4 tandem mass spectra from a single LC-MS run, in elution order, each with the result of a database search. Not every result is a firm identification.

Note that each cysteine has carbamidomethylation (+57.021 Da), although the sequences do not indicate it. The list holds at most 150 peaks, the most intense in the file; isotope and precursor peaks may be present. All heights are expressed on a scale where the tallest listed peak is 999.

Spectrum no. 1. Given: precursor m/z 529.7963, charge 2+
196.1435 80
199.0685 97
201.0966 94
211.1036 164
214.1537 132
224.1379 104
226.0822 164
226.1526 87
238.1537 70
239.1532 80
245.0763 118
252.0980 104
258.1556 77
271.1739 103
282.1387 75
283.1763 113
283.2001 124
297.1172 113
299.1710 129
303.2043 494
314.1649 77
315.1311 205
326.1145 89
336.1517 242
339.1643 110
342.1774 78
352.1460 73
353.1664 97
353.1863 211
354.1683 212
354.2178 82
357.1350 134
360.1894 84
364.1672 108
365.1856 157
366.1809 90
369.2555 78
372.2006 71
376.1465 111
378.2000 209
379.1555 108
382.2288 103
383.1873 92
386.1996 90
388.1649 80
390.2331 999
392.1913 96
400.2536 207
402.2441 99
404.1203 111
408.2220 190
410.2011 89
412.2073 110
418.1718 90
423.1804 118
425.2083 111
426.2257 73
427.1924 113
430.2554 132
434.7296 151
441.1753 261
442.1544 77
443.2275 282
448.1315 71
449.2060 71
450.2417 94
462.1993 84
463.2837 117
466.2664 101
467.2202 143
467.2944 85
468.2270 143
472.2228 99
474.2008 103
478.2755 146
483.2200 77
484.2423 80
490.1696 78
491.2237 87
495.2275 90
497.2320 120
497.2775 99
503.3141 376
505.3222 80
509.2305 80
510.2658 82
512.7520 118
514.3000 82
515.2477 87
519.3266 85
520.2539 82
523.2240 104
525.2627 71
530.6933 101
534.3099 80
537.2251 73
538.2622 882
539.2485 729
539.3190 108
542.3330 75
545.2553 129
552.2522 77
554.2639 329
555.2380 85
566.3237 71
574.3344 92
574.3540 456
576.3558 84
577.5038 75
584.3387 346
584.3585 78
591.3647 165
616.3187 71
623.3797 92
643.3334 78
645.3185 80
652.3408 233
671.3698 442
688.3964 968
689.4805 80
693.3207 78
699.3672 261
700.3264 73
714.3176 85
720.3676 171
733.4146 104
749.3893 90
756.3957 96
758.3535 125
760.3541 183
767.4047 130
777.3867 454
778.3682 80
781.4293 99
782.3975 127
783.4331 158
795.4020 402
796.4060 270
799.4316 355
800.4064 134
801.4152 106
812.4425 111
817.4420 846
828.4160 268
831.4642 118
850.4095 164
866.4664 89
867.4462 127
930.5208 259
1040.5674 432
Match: QIENAISGVK (confident)
Explained intensity: 38%; Order taken from the database: G8-K10
Annotated peaks: 303.2043 (y3); 390.2331 (y4); 503.3141 (y5); 574.3540 (y6); 688.3964 (y7); 817.4420 (y8); 930.5208 (y9); 756.3957 (b7); 671.3698 (y7-NH3); 799.4316 (y8-H2O); 800.4064 (y8-NH3); 224.1379 (b2-H2O); 353.1863 (b3-H2O); 354.1683 (b3-NH3); 467.2202 (b4-H2O); 538.2622 (b5-H2O); 539.2485 (b5-NH3); 795.4020 (b8-H2O); 214.1537 (a2); 297.1172 (internal-ENA-H2O); 299.1710 (internal-NAI); 315.1311 (internal-ENA); 386.1996 (internal-NAIS); 796.4060 (b8-H2O iso1); 801.4152 (y8-NH3 iso1)

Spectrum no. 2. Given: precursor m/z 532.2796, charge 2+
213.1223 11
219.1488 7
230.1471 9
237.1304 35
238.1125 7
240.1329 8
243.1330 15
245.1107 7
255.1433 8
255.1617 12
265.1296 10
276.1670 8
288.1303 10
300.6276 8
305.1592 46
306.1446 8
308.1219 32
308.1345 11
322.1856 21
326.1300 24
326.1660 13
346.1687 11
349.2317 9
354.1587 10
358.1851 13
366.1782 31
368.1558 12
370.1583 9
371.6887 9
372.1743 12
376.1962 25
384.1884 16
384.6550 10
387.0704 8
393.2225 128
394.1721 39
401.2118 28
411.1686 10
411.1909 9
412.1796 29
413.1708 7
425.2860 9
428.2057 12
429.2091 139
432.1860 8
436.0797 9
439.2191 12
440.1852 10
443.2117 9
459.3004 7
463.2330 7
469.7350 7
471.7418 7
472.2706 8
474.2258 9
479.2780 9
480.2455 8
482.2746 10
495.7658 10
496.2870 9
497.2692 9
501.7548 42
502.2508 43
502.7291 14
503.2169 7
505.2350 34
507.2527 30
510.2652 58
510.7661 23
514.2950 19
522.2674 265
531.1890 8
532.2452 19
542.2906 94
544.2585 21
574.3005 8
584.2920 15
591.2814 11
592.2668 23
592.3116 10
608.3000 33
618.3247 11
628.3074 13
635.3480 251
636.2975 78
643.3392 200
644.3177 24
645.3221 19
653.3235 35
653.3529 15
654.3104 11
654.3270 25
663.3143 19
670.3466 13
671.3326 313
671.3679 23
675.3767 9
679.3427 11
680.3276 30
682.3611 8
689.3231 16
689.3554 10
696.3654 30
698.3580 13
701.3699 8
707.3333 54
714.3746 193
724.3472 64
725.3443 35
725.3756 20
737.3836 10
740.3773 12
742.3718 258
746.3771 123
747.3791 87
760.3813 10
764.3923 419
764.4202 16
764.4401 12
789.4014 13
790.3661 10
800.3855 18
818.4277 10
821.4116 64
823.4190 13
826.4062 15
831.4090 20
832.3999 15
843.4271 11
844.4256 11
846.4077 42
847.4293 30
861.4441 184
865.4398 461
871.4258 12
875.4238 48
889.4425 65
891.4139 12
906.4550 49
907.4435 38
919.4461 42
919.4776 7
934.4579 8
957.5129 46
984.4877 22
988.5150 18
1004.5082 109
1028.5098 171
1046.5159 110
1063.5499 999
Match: [Acetyl]-KEEIEAFR (leaning)
Annotated peaks: 322.1856 (y2); 393.2225 (y3); 522.2674 (y4); 635.3480 (y5); 764.3923 (y6); 542.2906 (b4); 671.3326 (b5); 742.3718 (b6); 371.6887 (b6(2+)); 889.4425 (b7); 305.1592 (y2-NH3); 376.1962 (y3-NH3); 505.2350 (y4-NH3); 618.3247 (y5-NH3); 746.3771 (y6-H2O); 875.4238 (y7-H2O); 411.1909 (b3-H2O); 412.1796 (b3-NH3); 653.3235 (b5-H2O); 654.3104 (b5-NH3); 724.3472 (b6-H2O); 871.4258 (b7-H2O); 372.1743 (internal-EEI); 443.2117 (internal-EIEA); 654.3270 (b5-H2O iso1); 725.3443 (b6-H2O iso1); 747.3791 (y6-H2O iso1)

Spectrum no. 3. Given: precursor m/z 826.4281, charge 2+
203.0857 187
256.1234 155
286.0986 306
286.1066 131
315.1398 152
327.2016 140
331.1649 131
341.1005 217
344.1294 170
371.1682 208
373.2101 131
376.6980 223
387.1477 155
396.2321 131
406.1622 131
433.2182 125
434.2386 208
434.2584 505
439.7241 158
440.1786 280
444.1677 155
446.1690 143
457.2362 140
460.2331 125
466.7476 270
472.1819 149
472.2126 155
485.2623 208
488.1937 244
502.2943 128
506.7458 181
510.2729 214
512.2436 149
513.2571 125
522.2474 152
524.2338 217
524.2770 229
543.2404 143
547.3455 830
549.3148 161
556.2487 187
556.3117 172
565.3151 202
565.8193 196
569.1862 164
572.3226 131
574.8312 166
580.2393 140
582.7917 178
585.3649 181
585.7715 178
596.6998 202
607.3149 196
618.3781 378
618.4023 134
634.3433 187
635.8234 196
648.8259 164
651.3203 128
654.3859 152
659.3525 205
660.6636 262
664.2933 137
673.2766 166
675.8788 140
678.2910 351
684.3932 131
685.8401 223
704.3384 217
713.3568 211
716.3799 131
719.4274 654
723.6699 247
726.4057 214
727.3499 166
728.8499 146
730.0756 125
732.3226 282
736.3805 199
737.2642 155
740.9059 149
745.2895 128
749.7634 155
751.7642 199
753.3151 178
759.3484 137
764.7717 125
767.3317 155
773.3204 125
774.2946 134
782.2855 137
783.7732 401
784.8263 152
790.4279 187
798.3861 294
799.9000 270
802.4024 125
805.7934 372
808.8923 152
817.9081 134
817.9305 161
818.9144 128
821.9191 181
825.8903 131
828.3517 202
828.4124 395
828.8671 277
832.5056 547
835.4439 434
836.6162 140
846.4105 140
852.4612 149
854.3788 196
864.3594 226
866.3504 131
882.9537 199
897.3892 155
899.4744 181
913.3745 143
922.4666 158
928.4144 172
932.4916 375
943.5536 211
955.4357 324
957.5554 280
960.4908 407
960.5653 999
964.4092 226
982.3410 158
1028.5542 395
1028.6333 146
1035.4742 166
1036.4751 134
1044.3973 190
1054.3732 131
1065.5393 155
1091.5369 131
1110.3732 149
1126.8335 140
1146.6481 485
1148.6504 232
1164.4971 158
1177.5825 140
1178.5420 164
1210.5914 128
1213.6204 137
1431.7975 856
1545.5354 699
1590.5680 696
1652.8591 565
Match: DSTTTWQITAISLSK (confident)
Explained intensity: 21%; Order taken from the database: D1-T5, S12-K15
Annotated peaks: 434.2584 (y4); 547.3455 (y5); 618.3781 (y6); 719.4274 (y7); 832.5056 (y8); 960.5653 (y9); 1146.6481 (y10); 943.5536 (y9-NH3); 565.3151 (y10-NH3(2+)); 1431.7975 (y13-H2O); 716.3799 (y13-H2O(2+)); 286.0986 (b3-H2O); 387.1477 (b4-H2O); 488.1937 (b5-H2O); 817.9081 (precursor-NH3(2+)); 565.8193 (y10-NH3(2+) iso1)

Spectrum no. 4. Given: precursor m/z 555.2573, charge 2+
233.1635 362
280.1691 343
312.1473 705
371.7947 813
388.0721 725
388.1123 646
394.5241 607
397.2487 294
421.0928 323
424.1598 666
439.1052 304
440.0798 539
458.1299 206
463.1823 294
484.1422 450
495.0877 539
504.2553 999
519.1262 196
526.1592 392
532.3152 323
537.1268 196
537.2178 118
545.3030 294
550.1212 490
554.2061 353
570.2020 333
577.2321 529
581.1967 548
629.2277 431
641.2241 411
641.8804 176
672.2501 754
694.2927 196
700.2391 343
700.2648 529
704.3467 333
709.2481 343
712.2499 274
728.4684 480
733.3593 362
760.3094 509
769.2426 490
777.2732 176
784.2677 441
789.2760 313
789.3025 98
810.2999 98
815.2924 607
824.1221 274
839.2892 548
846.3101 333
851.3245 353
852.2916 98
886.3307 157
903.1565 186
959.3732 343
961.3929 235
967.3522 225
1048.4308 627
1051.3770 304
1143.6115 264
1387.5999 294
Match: EEFGDQKEK (tentative)
Annotated peaks: 532.3152 (y4); 704.3467 (y6); 463.1823 (b4)

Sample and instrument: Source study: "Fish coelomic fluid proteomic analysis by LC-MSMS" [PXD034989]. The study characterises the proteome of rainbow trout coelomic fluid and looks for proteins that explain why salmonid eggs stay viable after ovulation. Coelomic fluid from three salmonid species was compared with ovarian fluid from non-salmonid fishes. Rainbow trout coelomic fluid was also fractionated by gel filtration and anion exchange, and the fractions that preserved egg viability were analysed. The proteins underwent trypsin digestion. The instrument used was timsTOF Pro.